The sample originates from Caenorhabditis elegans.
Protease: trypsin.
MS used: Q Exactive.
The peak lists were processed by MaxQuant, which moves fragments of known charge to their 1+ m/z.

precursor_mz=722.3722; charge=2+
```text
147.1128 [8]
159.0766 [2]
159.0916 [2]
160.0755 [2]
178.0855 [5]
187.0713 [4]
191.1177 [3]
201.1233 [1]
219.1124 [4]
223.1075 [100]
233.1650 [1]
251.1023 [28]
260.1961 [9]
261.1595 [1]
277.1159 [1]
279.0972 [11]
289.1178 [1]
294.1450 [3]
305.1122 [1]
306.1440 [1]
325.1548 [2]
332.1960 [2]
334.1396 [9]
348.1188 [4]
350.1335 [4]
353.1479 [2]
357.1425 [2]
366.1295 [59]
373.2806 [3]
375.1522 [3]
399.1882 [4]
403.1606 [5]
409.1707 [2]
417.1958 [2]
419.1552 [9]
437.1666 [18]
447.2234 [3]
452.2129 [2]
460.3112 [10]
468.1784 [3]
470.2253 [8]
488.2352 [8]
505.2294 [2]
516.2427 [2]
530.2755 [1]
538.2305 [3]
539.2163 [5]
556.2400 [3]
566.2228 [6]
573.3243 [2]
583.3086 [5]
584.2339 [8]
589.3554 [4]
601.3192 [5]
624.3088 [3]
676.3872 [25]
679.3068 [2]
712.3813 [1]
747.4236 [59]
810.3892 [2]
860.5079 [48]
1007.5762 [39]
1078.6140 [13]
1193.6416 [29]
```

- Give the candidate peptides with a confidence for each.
  SYDAFIASESLIK (99%)

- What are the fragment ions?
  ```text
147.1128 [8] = y1
159.0766 [2] = AS internal
159.0916 [2] = unassigned
160.0755 [2] = unassigned
178.0855 [5] = unassigned
187.0713 [4] = DA internal
191.1177 [3] = AF-CO internal
201.1233 [1] = SL internal
219.1124 [4] = AF internal
223.1075 [100] = a2
233.1650 [1] = FI-CO internal
251.1023 [28] = b2
260.1961 [9] = y2
261.1595 [1] = FI internal
277.1159 [1] = unassigned
279.0972 [11] = YD internal
289.1178 [1] = unassigned
294.1450 [3] = unassigned
305.1122 [1] = unassigned
306.1440 [1] = unassigned
325.1548 [2] = unassigned
332.1960 [2] = AFI internal
334.1396 [9] = DAF internal
348.1188 [4] = b3-H2O
350.1335 [4] = YDA internal
353.1479 [2] = unassigned
357.1425 [2] = unassigned
366.1295 [59] = b3
373.2806 [3] = y3
375.1522 [3] = ASES internal
399.1882 [4] = unassigned
403.1606 [5] = unassigned
409.1707 [2] = a4
417.1958 [2] = SESL internal
419.1552 [9] = b4-H2O
437.1666 [18] = b4
447.2234 [3] = DAFI internal
452.2129 [2] = unassigned
460.3112 [10] = y4
468.1784 [3] = unassigned
470.2253 [8] = unassigned
488.2352 [8] = unassigned
505.2294 [2] = unassigned
516.2427 [2] = unassigned
530.2755 [1] = unassigned
538.2305 [3] = unassigned
539.2163 [5] = unassigned
556.2400 [3] = a5
566.2228 [6] = b5-H2O
573.3243 [2] = unassigned
583.3086 [5] = unassigned
584.2339 [8] = b5
589.3554 [4] = y5
601.3192 [5] = unassigned
624.3088 [3] = unassigned
676.3872 [25] = y6
679.3068 [2] = b6-H2O
712.3813 [1] = unassigned
747.4236 [59] = y7
810.3892 [2] = unassigned
860.5079 [48] = y8
1007.5762 [39] = y9
1078.6140 [13] = y10
1193.6416 [29] = y11
```

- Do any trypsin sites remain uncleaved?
  No, none.